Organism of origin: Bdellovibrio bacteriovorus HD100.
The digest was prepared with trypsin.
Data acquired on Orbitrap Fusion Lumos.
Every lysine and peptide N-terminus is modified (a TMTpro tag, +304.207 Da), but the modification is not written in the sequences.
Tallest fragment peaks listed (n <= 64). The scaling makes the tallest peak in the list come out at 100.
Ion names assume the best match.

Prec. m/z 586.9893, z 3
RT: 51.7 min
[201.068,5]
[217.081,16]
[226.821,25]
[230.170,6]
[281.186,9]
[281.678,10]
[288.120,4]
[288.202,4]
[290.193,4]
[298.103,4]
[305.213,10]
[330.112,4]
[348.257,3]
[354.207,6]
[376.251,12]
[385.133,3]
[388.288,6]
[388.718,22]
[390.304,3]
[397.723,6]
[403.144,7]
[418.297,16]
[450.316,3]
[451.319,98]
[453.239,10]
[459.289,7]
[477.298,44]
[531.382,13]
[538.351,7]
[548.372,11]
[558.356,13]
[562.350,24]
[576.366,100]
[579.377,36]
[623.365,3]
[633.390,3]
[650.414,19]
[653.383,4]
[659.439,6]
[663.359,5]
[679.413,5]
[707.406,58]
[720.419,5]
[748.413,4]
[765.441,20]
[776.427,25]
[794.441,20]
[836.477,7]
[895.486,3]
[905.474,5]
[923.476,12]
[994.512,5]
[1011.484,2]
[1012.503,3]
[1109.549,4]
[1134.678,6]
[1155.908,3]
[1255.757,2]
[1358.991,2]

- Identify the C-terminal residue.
  Lysine, written K.

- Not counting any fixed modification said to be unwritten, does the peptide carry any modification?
  Nope.

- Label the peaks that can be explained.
  * 217.081 = SE internal
* 281.678 = y2-NH3^2+
* 288.120 = SEA internal
* 290.193 = y2^2+
* 305.213 = tag ion
* 348.257 = a1
* 376.251 = b1
* 403.144 = SEAD internal
* 451.319 = y1
* 459.289 = b2-H2O
* 477.298 = b2
* 548.372 = a3
* 558.356 = b3-H2O
* 562.350 = y2-NH3
* 576.366 = b3
* 579.377 = y2
* 633.390 = y3-NH3
* 650.414 = y3
* 679.413 = a4
* 707.406 = b4
* 748.413 = y4-NH3
* 765.441 = y4
* 776.427 = b5-H2O
* 794.441 = b5
* 836.477 = y5
* 895.486 = a6
* 905.474 = b6-H2O
* 923.476 = b6
* 994.512 = b7
* 1109.549 = b8

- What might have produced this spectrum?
  ATVMSEADAQK
Estimated confidence: very strong